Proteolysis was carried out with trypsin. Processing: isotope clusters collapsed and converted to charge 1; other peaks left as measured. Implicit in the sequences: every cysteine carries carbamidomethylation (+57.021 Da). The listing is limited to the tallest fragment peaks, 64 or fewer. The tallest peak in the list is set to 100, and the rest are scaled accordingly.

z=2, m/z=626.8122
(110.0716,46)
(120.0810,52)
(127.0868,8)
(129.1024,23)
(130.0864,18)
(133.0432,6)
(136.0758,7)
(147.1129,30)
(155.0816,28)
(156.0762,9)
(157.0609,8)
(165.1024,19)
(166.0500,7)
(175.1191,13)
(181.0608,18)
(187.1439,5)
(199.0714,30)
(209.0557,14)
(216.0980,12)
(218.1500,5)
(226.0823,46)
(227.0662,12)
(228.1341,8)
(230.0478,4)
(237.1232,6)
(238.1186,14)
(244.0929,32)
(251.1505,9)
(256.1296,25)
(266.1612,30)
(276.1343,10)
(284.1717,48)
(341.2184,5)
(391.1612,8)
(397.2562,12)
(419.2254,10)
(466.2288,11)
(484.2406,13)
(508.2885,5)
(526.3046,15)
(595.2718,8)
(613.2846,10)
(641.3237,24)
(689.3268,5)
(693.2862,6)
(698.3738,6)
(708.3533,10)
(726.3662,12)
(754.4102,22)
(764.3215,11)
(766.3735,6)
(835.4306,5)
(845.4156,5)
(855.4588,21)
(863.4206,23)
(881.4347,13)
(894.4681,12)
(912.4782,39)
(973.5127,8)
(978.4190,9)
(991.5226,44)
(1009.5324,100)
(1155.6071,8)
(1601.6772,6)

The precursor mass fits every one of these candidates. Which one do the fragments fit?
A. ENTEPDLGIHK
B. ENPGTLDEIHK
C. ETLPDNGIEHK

Choice B (ENPGTLDEIHK).

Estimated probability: 0.99
Ions assigned:
imm. H	110.0716
PG-CO internal	127.0868
y1-H2O+	129.1024
y1-NH3+	130.0864
y1+	147.1129
PG internal	155.0816
a2+	216.0980
b2-H2O+	226.0823
b2-NH3+	227.0662
PGT-H2O internal	238.1186
b2+	244.0929
IH internal	251.1505
PGT internal	256.1296
y2-H2O+	266.1612
y2+	284.1717
y3+	397.2562
y7-H2O++	419.2254
PGTLD internal	484.2406
y4-H2O+	508.2885
b6-NH3+	595.2718
PGTLDE internal	613.2846
y5+	641.3237
y6+	754.4102
y7+	855.4588
y8-H2O+	894.4681
y8+	912.4782
y9-H2O+	991.5226
y9+	1009.5324